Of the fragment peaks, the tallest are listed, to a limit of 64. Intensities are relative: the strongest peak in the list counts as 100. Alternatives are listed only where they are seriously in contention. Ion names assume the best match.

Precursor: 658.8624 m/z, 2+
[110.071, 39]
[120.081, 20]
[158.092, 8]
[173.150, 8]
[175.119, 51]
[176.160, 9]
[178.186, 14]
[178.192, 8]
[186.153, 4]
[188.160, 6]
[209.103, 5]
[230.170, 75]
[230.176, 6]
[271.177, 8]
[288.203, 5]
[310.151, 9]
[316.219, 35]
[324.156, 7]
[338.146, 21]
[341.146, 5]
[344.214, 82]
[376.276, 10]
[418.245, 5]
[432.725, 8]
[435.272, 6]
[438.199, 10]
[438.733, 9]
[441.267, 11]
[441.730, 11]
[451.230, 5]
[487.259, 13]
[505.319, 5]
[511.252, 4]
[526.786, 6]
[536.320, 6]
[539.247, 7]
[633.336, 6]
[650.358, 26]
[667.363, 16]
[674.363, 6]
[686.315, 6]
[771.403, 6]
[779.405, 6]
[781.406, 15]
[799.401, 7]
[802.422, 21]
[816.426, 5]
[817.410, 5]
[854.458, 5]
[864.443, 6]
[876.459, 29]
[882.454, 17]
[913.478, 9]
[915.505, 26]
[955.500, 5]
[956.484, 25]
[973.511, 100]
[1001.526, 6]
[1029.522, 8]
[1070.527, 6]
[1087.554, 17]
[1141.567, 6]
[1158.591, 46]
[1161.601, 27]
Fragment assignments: y1 +R = 175.119; y2 +L = 288.203; y3 +F = 435.272; y4 +T = 536.320; y5 +N = 650.358; y6 +E = 779.405; y7 +P = 876.459; y7++ = 438.733; y8 +P = 973.511; y8++ = 487.259; b1 +[TMT6plex]-N = 344.214; b2 +P = 441.267; b4 +PE = 667.363; b5 +N = 781.406; b6 +T = 882.454; b7 +F = 1029.522; y1-NH3 = 158.092; y2-NH3 = 271.177; y3-NH3 = 418.245; y5-NH3 = 633.336; y8-H2O = 955.500; y8-NH3 = 956.484; b6-H2O = 864.443; a1 = 316.219; a6 = 854.458; a7 = 1001.526; internal PPE = 324.156; internal PEN = 341.146; internal PPEN = 438.199; internal PPENT = 539.247; internal PPENTF = 686.315; imm. F = 120.081; cleaved tag = 230.170
Proposed peptide: [TMT6plex]-NPPENTFLR
Reliability: 99%
Elemental formula: C56[13C]4H94N15[15N]O17 | Theoretical neutral mass: 1315.7087 Da | Share of listed intensity explained: 64% | Bonds covered: 8 of 8 | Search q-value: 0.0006 | Organism: Homo sapiens | Neutral mass: 1315.710 Da

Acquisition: This one is from Homo sapiens. The sample was digested using trypsin. Fragment spectra were generated by HCD and measured on Q Exactive.